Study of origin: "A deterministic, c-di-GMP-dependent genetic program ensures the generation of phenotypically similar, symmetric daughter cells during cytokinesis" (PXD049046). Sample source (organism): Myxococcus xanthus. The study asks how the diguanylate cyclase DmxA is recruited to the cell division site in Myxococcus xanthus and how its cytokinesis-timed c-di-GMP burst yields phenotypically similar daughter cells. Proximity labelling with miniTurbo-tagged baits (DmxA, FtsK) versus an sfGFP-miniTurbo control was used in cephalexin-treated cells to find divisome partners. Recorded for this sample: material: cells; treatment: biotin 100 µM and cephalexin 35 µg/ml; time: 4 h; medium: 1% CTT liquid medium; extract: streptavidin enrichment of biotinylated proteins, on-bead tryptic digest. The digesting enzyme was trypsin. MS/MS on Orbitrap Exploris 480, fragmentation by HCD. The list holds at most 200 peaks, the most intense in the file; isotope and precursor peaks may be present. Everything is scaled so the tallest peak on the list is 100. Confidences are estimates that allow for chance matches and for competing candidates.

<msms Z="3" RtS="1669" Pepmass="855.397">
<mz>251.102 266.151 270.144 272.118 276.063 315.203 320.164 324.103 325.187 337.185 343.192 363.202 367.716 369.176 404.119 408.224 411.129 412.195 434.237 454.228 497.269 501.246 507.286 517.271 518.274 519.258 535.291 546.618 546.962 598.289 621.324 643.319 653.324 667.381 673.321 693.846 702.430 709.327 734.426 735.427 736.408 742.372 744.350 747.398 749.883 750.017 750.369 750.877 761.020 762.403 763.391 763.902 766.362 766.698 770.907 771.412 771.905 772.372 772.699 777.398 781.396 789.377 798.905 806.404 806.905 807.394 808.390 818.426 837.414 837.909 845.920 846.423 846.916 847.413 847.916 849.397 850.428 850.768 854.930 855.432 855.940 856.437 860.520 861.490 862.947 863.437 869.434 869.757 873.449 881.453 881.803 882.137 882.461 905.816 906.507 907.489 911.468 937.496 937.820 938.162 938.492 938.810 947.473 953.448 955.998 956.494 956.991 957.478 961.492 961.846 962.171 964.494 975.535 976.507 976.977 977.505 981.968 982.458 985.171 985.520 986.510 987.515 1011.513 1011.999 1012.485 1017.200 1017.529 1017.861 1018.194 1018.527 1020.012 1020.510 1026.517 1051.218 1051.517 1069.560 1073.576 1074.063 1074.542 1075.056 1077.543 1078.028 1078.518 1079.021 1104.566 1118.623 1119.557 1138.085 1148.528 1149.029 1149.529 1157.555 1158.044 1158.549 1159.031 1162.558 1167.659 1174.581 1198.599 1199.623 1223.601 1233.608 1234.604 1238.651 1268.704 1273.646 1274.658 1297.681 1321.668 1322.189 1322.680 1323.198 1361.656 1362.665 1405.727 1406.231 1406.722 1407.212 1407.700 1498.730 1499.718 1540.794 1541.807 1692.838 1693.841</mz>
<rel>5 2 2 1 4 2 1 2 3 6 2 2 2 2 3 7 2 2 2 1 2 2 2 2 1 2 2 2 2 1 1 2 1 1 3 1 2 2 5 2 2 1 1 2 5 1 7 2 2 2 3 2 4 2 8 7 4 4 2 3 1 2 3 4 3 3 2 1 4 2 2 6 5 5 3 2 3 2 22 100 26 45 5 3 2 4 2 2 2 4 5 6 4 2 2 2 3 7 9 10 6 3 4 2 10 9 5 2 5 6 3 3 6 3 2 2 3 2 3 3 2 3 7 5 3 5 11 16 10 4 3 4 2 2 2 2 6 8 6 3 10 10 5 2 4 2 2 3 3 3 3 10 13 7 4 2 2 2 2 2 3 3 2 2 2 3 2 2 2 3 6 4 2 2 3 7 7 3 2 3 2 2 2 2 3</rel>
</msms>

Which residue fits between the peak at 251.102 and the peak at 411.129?
The step is 160.027; cysteine (C) with carbamidomethylation has residue mass 160.031 and matches it.

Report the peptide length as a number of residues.
Residue count: 22.

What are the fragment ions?
251.102: b2; 404.119: internal C(+57.02)DQ; 411.129: b3; 702.430: y6; 749.883: y13^2; 806.404: y14^2; 806.905: y14^2 isotope; 849.397: p-18^3; 862.947: y15^2; 947.473: y17-17^2; 955.998: y17^2; 956.494: y17^2 isotope; 956.991: y17^2 2nd isotope; 975.535: y9; 1011.513: y18-17^2; 1020.012: y18^2; 1020.510: y18^2 isotope; 1077.543: y19^2; 1104.566: y10; 1148.528: y20-18^2; 1149.029: y20-18^2 isotope; 1149.529: y20-18^2 2nd isotope; 1157.555: y20^2; 1233.608: y11; 1234.604: y11 isotope; 1361.656: y12; 1362.665: y12 isotope; 1498.730: y13

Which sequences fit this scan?
SYC(+57.02)DQGELLHQEEN(+0.98)GTGMLLLR
Reliability: very likely

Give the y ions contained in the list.
y6, y9, y10, y11, y12, y13, y14, y15, y17, y18, y19 and y20.